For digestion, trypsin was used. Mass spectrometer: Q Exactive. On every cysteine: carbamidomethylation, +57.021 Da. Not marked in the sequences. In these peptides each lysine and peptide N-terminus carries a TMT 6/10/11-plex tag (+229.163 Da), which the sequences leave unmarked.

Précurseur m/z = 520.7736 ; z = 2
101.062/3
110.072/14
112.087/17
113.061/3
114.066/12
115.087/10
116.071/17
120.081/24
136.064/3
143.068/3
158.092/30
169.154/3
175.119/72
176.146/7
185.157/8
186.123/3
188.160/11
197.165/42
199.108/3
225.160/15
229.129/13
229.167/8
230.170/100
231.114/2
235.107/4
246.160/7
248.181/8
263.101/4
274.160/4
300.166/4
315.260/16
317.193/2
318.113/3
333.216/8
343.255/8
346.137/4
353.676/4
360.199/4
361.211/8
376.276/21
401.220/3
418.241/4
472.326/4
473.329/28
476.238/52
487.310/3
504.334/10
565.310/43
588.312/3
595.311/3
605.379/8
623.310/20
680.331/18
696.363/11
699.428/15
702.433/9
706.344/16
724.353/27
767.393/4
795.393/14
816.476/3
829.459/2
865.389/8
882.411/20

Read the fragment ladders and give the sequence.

The neutral mass calculated from the precursor m/z 520.7736 and charge 2+ is 1039.533 Da.

y series | from C-terminus | start H2O + H+ (19.018):
y1 175.119: +156.101 = R
y2 246.160: +71.041 = A
y3 317.193: +71.033 = A
y4 418.241: +101.048 = T
y5 565.310: +147.069 = F
y6 680.331: +115.021 = D
What remains between the final y ion and the whole peptide (MH+)? 360.21 = M with the terminal +229.16

b ladder as read from the N-terminus, with a proton (1.007) as the base:
b1 361.211: +360.204 = M with the terminal +229.16
b2 476.238: +115.027 = D
b3 623.310: +147.072 = F
b4 724.353: +101.043 = T
b5 795.393: +71.040 = A
From the final b ion to the full peptide (MH+, water subtracted): 227.14 = tentatively A + R, or L/I + N, or Q + V, order unknown

Record: peptide MDFTAAR, matched; mass 1039.532 Da, calculated.

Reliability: 99%
Peak labels:
m/z 112.09: imm R-NH3
m/z 120.08: imm F
m/z 158.09: y1-NH3
m/z 175.12: y1
m/z 229.13: y2-NH3
m/z 230.17: intact tag
m/z 235.11: internal DF-CO
m/z 246.16: y2
m/z 263.10: internal DF
m/z 300.17: y3-NH3
m/z 317.19: y3
m/z 333.22: a1
m/z 361.21: b1
m/z 418.24: y4
m/z 476.24: b2
m/z 565.31: y5
m/z 595.31: a3
m/z 623.31: b3
m/z 680.33: y6
m/z 696.36: a4
m/z 706.34: b4-H2O
m/z 724.35: b4
m/z 767.39: a5
m/z 795.39: b5